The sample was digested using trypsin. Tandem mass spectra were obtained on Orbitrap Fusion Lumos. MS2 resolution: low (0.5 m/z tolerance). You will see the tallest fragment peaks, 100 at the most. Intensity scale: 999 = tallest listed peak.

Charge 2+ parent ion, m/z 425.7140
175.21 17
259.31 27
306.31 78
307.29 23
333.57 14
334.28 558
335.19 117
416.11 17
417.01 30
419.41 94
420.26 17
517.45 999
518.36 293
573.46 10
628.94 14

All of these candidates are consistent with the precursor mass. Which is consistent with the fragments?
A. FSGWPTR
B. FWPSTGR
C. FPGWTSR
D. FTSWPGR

Choice B, FWPSTGR.

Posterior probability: 0.98
Assigned peaks:
175.21: y1+
259.31: y5++
306.31: a2+
334.28: b2+
417.01: p-H2O++
517.45: y5+
518.36: b4+